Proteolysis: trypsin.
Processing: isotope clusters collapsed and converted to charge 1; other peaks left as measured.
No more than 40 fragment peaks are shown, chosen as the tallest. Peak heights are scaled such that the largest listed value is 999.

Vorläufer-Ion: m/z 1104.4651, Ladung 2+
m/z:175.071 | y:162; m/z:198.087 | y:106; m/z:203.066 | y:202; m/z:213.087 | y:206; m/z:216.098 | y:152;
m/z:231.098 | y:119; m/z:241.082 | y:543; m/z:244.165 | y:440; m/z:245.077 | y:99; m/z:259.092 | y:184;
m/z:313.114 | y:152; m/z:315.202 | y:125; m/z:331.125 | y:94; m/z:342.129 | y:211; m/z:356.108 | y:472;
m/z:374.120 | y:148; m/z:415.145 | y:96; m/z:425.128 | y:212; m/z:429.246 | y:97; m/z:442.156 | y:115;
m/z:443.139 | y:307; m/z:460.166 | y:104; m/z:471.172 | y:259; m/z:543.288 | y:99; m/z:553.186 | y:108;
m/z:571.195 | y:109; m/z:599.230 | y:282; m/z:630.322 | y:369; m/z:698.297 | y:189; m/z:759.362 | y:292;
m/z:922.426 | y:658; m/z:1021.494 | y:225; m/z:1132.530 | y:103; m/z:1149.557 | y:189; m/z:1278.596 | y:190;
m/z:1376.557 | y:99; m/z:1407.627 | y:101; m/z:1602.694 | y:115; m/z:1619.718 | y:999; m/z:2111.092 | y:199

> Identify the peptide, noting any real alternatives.
- EEDSQPDEEQVYESNNAPK (confidence 0.99)

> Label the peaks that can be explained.
| m/z | ion |
|---|---|
| 175.071 | int DS-CO |
| 198.087 | int SQ-H2O |
| 203.066 | int DS |
| 213.087 | int PD |
| 216.098 | int SQ |
| 231.098 | a2 |
| 241.082 | b2-H2O |
| 244.165 | y2 |
| 245.077 | int ED |
| 259.092 | b2 |
| 313.114 | int DSQ-H2O |
| 315.202 | y3 |
| 331.125 | int DSQ |
| 342.129 | int PDE |
| 356.108 | b3-H2O |
| 374.120 | b3 |
| 429.246 | y4 |
| 443.139 | b4-H2O |
| 460.166 | int EDSQ |
| 471.172 | int PDEE |
| 543.288 | y5 |
| 571.195 | b5-H2O |
| 599.230 | int PDEEQ |
| 630.322 | y6 |
| 698.297 | int PDEEQV |
| 759.362 | y7 |
| 922.426 | y8 |
| 1021.494 | y9 |
| 1132.530 | y10-NH3 |
| 1149.557 | y10 |
| 1278.596 | y11 |
| 1407.627 | y12 |
| 1602.694 | y14-NH3 |
| 1619.718 | y14 |

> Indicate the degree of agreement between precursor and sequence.
The m/z calculates to 1104.4642, so the error is +0.8 ppm.

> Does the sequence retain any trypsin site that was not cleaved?
None present.

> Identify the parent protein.
Nucleolar protein 10 isoform X10 (LOC118273387, A0A9R0DMC6, Spodoptera frugiperda), residues 567 to 585 (not unique: other genes encoding it, 1).

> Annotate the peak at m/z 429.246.
The ion y4 gives the peak at m/z 429.246; it corresponds to the last 4 residues (NAPK), charge 1+.